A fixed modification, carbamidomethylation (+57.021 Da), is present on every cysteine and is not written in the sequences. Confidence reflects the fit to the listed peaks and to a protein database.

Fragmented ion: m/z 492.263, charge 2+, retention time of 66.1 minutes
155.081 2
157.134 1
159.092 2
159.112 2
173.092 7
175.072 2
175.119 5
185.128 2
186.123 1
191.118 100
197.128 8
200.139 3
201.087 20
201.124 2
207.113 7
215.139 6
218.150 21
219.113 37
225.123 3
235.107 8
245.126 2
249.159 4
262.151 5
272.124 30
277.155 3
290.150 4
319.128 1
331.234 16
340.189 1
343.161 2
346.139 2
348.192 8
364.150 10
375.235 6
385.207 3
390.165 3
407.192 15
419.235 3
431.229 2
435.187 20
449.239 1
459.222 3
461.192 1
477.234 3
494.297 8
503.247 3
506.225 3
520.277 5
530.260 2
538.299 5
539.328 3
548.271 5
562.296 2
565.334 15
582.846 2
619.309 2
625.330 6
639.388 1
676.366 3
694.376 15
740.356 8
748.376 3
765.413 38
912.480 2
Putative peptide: AFAEAYIAK, probability 0.99
Elemental formula: C47H70N10O13 | Matched intensity: 75% | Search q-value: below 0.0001 | Taxon: Ruegeria pomeroyi | Neutral mass: 982.511 Da | Order not shown by the fragments: A8-K9
Fragment annotation:
y_2	218.150
y_3	331.234
y_4	494.297
y_5	565.334
y_6	694.376
y_7	765.413
y_8	912.480
b_2	219.113
b_3	290.150
y_2-H2O	200.139
y_2-NH3	201.124
y_6-H2O	676.366
a_2	191.118
int IA-CO	157.134
int AE-CO	173.092
int IA	185.128
int AE	201.087
int AY-CO	207.113
int AY	235.107
int YI-CO	249.159
int AEA	272.124
int YI	277.155
int EAY-H2O	346.139
int AYI	348.192
int EAY	364.150
int AEAY	435.187
int EAYI	477.234

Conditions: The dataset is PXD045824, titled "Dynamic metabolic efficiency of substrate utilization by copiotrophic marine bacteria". The study covers Alteromonas macleodii and Ruegeria pomeroyi DSS-3. Sample conditions: strain: DSS-3; material: cells; medium: acetate. Digestion: trypsin. The spectra were recorded on Orbitrap Fusion.